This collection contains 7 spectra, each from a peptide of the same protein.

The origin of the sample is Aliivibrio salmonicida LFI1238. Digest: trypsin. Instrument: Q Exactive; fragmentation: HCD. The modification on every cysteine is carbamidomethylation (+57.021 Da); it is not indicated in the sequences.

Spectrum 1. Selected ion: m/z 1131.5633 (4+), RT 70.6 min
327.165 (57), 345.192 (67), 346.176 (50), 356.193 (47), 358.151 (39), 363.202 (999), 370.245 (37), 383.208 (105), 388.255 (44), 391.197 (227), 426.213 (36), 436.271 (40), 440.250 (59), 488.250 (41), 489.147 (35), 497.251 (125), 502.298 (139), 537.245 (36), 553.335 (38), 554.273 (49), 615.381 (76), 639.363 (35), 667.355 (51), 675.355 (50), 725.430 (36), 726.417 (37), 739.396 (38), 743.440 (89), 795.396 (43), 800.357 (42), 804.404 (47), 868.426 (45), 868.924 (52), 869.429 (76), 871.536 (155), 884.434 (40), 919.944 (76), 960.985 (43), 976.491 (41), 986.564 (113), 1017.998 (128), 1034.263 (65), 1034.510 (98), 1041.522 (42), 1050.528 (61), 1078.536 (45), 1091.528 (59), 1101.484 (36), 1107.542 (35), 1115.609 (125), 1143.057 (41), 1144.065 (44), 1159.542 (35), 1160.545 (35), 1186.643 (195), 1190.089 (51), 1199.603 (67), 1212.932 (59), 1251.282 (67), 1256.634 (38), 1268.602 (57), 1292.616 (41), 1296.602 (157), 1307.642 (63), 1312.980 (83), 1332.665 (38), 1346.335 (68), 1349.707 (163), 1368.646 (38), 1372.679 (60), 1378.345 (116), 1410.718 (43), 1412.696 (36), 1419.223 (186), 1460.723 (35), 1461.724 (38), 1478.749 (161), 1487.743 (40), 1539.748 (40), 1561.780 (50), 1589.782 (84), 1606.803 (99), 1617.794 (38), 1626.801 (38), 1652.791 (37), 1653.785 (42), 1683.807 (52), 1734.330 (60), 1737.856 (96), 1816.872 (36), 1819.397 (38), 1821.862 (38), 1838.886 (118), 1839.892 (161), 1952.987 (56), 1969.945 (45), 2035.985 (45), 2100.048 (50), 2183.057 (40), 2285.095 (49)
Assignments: 388.255 is y3, 502.298 is y4, 615.381 is y5, 743.440 is y6, 871.536 is y7, 436.271 is y7²⁺, 986.564 is y8, 1115.609 is y9, 1186.643 is y10, 1349.707 is y11, 675.355 is y11²⁺, 1478.749 is y12, 1606.803 is y13, 1737.856 is y14, 869.429 is y14²⁺, 1838.886 is y15, 919.944 is y15²⁺, 976.491 is y16²⁺, 1107.542 is y18²⁺, 2285.095 is y19, 1143.057 is y19²⁺, 1199.603 is y20²⁺, 1419.223 is y24²⁺, 1487.743 is y25²⁺, 1212.932 is y31³⁺, 1312.980 is y33³⁺, 1378.345 is y35³⁺, 391.197 is b4, 488.250 is b5, 370.245 is y3-H2O, 726.417 is y6-NH3, 1332.665 is y11-NH3, 1460.723 is y12-H2O, 1461.724 is y12-NH3, 1589.782 is y13-NH3, 795.396 is y13-NH3²⁺, 1821.862 is y15-NH3, 1041.522 is y17-NH3²⁺, 1410.718 is y24-NH3²⁺, 363.202 is a4, 327.165 is int. PTQ, 356.193 is int. QLN, 358.151 is int. WNG, 383.208 is int. PVW, 440.250 is int. PTQI, 497.251 is int. PVWN, 553.335 is int. PTQIL, 554.273 is int. PVWNG, 667.355 is int. PVWNGL, 1839.892 is y15 13C
Candidates, best first:
1. YAGVPVWNGLTDEFHPTQILADFLTMQEYAEDKQLNQIK - firm

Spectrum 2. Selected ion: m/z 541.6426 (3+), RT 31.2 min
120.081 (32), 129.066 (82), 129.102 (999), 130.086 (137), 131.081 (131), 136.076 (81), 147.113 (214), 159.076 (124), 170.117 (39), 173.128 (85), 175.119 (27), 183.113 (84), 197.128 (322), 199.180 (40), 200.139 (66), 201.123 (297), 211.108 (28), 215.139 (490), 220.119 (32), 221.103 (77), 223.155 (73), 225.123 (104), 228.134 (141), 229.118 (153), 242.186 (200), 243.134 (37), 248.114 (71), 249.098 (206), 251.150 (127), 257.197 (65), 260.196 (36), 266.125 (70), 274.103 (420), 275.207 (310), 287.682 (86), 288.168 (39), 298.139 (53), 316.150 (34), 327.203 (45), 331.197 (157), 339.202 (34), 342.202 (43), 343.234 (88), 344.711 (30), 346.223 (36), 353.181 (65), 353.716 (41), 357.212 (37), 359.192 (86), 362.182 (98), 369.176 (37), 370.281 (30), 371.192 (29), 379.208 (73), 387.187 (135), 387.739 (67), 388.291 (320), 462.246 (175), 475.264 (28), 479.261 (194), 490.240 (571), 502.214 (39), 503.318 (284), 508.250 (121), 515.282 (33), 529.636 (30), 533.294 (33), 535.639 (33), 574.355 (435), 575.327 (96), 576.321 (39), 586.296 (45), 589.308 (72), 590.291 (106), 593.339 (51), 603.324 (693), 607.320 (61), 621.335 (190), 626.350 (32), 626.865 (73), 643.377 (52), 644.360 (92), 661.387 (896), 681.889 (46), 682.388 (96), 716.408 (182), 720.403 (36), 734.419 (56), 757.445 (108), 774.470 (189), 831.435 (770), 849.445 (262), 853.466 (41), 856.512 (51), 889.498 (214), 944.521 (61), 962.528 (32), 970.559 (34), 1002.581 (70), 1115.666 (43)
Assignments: 147.113 is y1, 275.207 is y2, 388.291 is y3, 503.318 is y4, 574.355 is y5, 287.682 is y5²⁺, 661.387 is y6, 331.197 is y6²⁺, 774.470 is y7, 387.739 is y7²⁺, 889.498 is y8, 1002.581 is y9, 1115.666 is y10, 626.865 is y11²⁺, 243.134 is b2, 371.192 is b3, 508.250 is b4, 621.335 is b5, 734.419 is b6, 849.445 is b7, 962.528 is b8, 129.102 is y1-H2O, 130.086 is y1-NH3, 257.197 is y2-H2O, 370.281 is y3-H2O, 643.377 is y6-H2O, 644.360 is y6-NH3, 757.445 is y7-NH3, 681.889 is y12-H2O²⁺, 682.388 is y12-NH3²⁺, 225.123 is b2-H2O, 353.181 is b3-H2O, 490.240 is b4-H2O, 603.324 is b5-H2O, 716.408 is b6-H2O, 831.435 is b7-H2O, 944.521 is b8-H2O, 215.139 is a2, 593.339 is a5, 535.639 is precursor-H2O³⁺, 131.081 is int. SA-CO, 159.076 is int. SA, 173.128 is int. LS-CO, 183.113 is int. LS-H2O, 201.123 is int. LS, 223.155 is int. HL-CO, 229.118 is int. LD, 242.186 is int. LK, 251.150 is int. HL, 266.125 is int. QH, 274.103 is int. SAD, 298.139 is int. DLS-H2O, 316.150 is int. DLS, 342.202 is int. LLD, 357.212 is int. DLK, 379.208 is int. IQH, 387.187 is int. DLSA, 479.261 is int. HLLD
Candidates, best first:
1. EIQHLLDLSADLKK - firm
Apparently also in the isolation window: INVISVDPVK, 2+, precursor 542.32. Ions: 228.134 is b2, 327.203 is b3, 343.234 is y3, 856.512 is y8, 970.559 is y9

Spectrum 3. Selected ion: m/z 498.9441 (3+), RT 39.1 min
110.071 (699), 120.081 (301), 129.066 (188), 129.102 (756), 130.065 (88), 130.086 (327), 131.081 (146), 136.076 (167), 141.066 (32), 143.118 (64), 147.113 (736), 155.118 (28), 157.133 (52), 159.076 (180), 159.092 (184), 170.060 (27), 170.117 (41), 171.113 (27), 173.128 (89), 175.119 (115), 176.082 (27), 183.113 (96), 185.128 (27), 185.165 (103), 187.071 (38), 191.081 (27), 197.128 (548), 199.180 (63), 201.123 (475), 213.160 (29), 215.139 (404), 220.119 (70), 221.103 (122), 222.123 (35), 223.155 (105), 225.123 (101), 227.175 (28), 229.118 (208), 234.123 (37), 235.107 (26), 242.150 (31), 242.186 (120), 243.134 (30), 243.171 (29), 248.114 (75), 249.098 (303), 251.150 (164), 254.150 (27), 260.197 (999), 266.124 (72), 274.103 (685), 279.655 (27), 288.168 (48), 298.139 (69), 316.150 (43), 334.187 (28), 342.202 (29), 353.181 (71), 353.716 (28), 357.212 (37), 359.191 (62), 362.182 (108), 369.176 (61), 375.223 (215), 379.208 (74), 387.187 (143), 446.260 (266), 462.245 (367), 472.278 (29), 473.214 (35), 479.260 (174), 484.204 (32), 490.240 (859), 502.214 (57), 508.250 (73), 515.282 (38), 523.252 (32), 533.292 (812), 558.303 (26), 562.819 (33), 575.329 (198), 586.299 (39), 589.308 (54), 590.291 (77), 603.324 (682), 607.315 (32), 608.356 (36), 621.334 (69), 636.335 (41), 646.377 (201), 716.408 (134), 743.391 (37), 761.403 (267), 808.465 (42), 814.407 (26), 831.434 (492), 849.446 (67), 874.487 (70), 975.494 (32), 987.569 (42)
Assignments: 147.113 is y1, 260.197 is y2, 375.223 is y3, 446.260 is y4, 533.292 is y5, 646.377 is y6, 761.403 is y7, 874.487 is y8, 987.569 is y9, 562.819 is y10²⁺, 243.134 is b2, 508.250 is b4, 621.334 is b5, 849.446 is b7, 129.102 is y1-H2O, 130.086 is y1-NH3, 242.186 is y2-H2O, 243.171 is y2-NH3, 357.212 is y3-H2O, 515.282 is y5-H2O, 743.391 is y7-H2O, 225.123 is b2-H2O, 353.181 is b3-H2O, 490.240 is b4-H2O, 603.324 is b5-H2O, 716.408 is b6-H2O, 831.434 is b7-H2O, 215.139 is a2, 131.081 is int. SA-CO, 141.066 is int. SA-H2O, 159.076 is int. SA, 173.128 is int. LS-CO, 183.113 is int. LS-H2O, 187.071 is int. AD, 199.180 is int. LL-CO, 201.123 is int. LS, 223.155 is int. HL-CO, 227.175 is int. LL, 229.118 is int. LD, 242.150 is int. IQ, 251.150 is int. HL, 266.124 is int. QH, 274.103 is int. SAD, 298.139 is int. DLS-H2O, 316.150 is int. DLS, 342.202 is int. LLD, 379.208 is int. IQH, 387.187 is int. DLSA, 479.260 is int. HLLD, 110.071 is imm. H
Candidates, best first:
1. EIQHLLDLSADLK - firm

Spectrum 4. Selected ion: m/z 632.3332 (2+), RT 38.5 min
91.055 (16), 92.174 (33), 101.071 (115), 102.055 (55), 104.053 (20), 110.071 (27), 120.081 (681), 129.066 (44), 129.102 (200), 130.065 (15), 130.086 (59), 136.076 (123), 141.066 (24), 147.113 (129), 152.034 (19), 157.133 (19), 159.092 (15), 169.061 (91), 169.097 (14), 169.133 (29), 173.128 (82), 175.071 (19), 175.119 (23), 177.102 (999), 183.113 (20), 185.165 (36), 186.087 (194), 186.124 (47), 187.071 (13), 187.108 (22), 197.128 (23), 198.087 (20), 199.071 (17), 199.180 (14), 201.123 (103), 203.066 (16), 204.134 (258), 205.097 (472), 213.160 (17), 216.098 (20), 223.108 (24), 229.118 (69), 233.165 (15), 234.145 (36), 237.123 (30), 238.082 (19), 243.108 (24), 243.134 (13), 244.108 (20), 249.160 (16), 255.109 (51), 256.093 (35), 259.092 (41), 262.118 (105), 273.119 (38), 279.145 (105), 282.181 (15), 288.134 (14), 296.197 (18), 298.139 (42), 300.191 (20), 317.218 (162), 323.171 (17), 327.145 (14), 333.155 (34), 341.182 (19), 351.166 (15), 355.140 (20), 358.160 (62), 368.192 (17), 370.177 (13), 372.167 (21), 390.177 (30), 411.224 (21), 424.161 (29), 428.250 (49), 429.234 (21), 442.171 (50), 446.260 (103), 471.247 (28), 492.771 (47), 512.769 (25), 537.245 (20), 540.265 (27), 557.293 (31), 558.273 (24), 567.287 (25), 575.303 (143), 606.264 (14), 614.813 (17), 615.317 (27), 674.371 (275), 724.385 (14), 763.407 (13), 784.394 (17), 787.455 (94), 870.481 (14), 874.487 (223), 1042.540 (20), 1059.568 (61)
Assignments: 147.113 is y1, 204.134 is y2, 317.218 is y3, 446.260 is y4, 575.303 is y5, 674.371 is y6, 787.455 is y7, 874.487 is y8, 1059.568 is y10, 205.097 is b2, 262.118 is b3, 390.177 is b4, 129.102 is y1-H2O, 130.086 is y1-NH3, 186.124 is y2-H2O, 187.108 is y2-NH3, 300.191 is y3-NH3, 428.250 is y4-H2O, 429.234 is y4-NH3, 557.293 is y5-H2O, 558.273 is y5-NH3, 492.771 is y9-H2O²⁺, 244.108 is b3-H2O, 372.167 is b4-H2O, 177.102 is a2, 173.128 is int. SI-CO, 183.113 is int. SI-H2O, 185.165 is int. IV-CO, 186.087 is int. GQ, 198.087 is int. QS-H2O, 201.123 is int. SI, 213.160 is int. IV, 216.098 is int. QS, 229.118 is int. VE, 243.134 is int. EL, 255.109 is int. GQS-H2O, 259.092 is int. EE, 273.119 is int. GQS, 333.155 is int. FGQ, 358.160 is int. VEE, 471.247 is int. IVEE, 101.071 is imm. Q, 102.055 is imm. E, 120.081 is imm. F
Candidates, best first:
1. GFGQSIVEELGK - firm

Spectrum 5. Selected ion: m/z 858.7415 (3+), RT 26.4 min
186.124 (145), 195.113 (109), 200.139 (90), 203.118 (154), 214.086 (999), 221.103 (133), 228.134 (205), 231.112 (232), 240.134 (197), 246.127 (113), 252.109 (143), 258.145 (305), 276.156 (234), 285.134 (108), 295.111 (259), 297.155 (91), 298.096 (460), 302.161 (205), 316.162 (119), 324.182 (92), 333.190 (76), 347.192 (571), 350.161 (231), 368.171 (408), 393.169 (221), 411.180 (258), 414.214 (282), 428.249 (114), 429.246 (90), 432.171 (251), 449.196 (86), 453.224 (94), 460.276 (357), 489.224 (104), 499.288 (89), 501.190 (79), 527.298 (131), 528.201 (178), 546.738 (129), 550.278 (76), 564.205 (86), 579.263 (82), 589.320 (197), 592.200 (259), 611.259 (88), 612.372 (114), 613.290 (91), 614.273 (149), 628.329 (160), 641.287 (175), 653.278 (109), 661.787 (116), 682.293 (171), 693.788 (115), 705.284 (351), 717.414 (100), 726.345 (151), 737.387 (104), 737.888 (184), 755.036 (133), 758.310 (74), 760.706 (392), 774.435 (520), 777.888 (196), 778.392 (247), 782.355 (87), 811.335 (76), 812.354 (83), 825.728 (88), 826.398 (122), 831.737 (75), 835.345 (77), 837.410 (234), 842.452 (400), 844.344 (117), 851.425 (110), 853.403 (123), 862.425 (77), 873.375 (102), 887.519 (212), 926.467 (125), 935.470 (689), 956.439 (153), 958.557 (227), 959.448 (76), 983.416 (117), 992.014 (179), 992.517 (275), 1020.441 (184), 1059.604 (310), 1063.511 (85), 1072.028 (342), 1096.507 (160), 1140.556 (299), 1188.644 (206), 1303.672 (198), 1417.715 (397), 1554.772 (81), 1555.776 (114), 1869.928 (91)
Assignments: 276.156 is y2, 347.192 is y3, 460.276 is y4, 589.320 is y5, 717.414 is y6, 774.435 is y7, 887.519 is y8, 958.557 is y9, 1059.604 is y10, 1188.644 is y11, 1303.672 is y12, 1417.715 is y13, 1554.772 is y14, 777.888 is y14²⁺, 851.425 is y15²⁺, 1869.928 is y17, 935.470 is y17²⁺, 992.014 is y18²⁺, 1072.028 is y19²⁺, 1140.556 is y20²⁺, 760.706 is y20³⁺, 295.111 is b2, 432.171 is b3, 592.200 is b4, 705.284 is b5, 873.375 is b7, 1020.441 is b8, 693.788 is b11²⁺, 758.310 is b12²⁺, 844.344 is b14²⁺, 258.145 is y2-H2O, 926.467 is y17-H2O²⁺, 1063.511 is y19-NH3²⁺, 231.112 is b2-CH4SO, 368.171 is b3-CH4SO, 528.201 is b4-CH4SO, 641.287 is b5-CH4SO, 956.439 is b8-CH4SO, 835.345 is b14-H2O²⁺, 564.205 is a4, 837.410 is precursor-CH4SO³⁺, 186.124 is int. GK, 252.109 is int. HN, 285.134 is int. FH, 298.096 is int. HC, 411.180 is int. HCL, 428.249 is int. LGKE, 429.246 is int. LPAF, 453.224 is int. PAFH, 682.293 is int. PAFHND, 778.392 is y14²⁺ 13C, 992.517 is y18²⁺ 13C, 1555.776 is y14 13C
Candidates, best first:
1. FM(+15.99)HCLPAFHNDETALGKEIAEK - firm

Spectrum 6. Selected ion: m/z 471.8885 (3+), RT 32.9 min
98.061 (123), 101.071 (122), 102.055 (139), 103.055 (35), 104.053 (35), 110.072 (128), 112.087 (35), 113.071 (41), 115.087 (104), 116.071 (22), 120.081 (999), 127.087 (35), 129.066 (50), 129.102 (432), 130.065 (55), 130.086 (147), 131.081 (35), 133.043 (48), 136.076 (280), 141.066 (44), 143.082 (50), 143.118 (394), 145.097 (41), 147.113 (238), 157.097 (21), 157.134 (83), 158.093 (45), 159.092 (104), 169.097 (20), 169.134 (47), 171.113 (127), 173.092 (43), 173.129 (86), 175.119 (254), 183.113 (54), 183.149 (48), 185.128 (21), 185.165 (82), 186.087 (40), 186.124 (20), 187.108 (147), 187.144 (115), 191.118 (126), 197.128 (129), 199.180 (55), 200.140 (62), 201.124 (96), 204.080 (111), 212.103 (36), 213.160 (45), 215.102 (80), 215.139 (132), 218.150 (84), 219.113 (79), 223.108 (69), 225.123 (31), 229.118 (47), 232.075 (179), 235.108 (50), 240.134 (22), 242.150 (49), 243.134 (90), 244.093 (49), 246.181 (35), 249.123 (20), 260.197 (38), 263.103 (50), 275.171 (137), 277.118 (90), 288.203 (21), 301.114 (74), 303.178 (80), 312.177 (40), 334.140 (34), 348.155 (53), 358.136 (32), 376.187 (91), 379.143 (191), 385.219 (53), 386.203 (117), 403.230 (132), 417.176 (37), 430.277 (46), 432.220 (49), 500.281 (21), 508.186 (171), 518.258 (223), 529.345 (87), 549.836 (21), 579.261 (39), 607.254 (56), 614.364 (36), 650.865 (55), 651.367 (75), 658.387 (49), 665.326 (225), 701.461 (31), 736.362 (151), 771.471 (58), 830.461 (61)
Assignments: 147.113 is y1, 218.150 is y2, 275.171 is y3, 403.230 is y4, 518.258 is y5, 665.326 is y6, 736.362 is y7, 232.075 is b2, 379.143 is b3, 508.186 is b4, 607.254 is b5, 129.102 is y1-H2O, 130.086 is y1-NH3, 200.140 is y2-H2O, 201.124 is y2-NH3, 385.219 is y4-H2O, 386.203 is y4-NH3, 133.043 is a1, 204.080 is a2, 579.261 is a5, 242.150 is int. VAA, 301.114 is int. DQG, 334.140 is int. AFD, 348.155 is int. AFE, 376.187 is int. FEV, 101.071 is imm. Q, 102.055 is imm. E, 120.081 is imm. F
Candidates, best first:
1. CAFEVAAFDQGAK - firm

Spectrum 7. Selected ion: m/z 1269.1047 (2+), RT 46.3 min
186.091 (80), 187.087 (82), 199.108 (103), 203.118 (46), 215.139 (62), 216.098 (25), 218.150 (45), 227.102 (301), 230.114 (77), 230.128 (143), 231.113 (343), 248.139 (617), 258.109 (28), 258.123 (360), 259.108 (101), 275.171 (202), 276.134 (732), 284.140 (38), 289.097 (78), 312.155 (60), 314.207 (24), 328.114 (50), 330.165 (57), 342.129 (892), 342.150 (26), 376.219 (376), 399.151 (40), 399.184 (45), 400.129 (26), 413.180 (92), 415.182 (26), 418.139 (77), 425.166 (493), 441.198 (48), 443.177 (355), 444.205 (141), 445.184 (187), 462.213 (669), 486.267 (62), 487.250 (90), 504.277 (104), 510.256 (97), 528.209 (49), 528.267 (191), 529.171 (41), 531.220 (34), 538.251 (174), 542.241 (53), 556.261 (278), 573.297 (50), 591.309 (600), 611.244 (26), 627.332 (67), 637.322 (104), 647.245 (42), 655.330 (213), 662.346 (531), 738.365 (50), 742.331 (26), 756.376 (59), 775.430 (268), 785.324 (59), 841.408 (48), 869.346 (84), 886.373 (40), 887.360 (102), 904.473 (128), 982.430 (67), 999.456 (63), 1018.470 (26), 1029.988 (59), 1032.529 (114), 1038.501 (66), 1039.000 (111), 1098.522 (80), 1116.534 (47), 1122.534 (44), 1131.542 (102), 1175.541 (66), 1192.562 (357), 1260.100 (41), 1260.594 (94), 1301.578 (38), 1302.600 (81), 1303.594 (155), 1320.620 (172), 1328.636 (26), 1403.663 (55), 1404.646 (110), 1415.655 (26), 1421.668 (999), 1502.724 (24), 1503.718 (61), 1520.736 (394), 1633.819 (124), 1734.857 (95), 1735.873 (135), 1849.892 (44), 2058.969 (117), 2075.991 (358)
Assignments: 218.150 is y2, 275.171 is y3, 376.219 is y4, 504.277 is y5, 591.309 is y6, 662.346 is y7, 775.430 is y8, 904.473 is y9, 1032.529 is y10, 1192.562 is y11, 1320.620 is y12, 1421.668 is y13, 1520.736 is y14, 1633.819 is y15, 1734.857 is y16, 1849.892 is y17, 2075.991 is y19, 1038.501 is y19²⁺, 1131.542 is y20²⁺, 276.134 is b2, 462.213 is b3, 1116.534 is b9, 486.267 is y5-H2O, 487.250 is y5-NH3, 573.297 is y6-H2O, 1175.541 is y11-NH3, 1302.600 is y12-H2O, 1303.594 is y12-NH3, 1403.663 is y13-H2O, 1404.646 is y13-NH3, 1502.724 is y14-H2O, 1503.718 is y14-NH3, 2058.969 is y19-NH3, 1029.988 is y19-NH3²⁺, 1122.534 is y20-H2O²⁺, 258.123 is b2-H2O, 259.108 is b2-NH3, 444.205 is b3-H2O, 445.184 is b3-NH3, 542.241 is b4-NH3, 785.324 is b6-H2O, 886.373 is b7-H2O, 887.360 is b7-NH3, 999.456 is b8-H2O, 1098.522 is b9-H2O, 248.139 is a2, 1260.100 is precursor-H2O²⁺, 1260.594 is precursor-NH3²⁺, 199.108 is int. PE-CO, 215.139 is int. TL, 216.098 is int. SQ, 227.102 is int. PE, 230.114 is int. TQ, 258.109 is int. QE, 284.140 is int. WP, 289.097 is int. QC, 312.155 is int. DTL-H2O, 314.207 is int. TLV, 330.165 is int. DTL, 342.129 is int. PED, 400.129 is int. CQE-H2O, 413.180 is int. WPE, 418.139 is int. CQE, 443.177 is int. PEDT, 528.209 is int. WPED, 531.220 is int. CQEI, 556.261 is int. PEDTL, 655.330 is int. PEDTLV, 1039.000 is y19²⁺ 13C, 1735.873 is y16 13C
Candidates, best first:
1. QFWPEDTLVTQCQEIASQTGAK - firm

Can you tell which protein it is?
Ornithine carbamoyltransferase (argI, B6EMS6).

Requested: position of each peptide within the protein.
EIQHLLDLSADLK (20-32), EIQHLLDLSADLKK (20-33), CAFEVAAFDQGAK (62-74), GFGQSIVEELGK (109-120), YAGVPVWNGLTDEFHPTQILADFLTMQEYAEDKQLNQIK (121-159), QFWPEDTLVTQCQEIASQTGAK (192-213), FMHCLPAFHNDETALGKEIAEK (272-293).

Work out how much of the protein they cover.
They cover 37% of the protein, 122 of its 334 residues.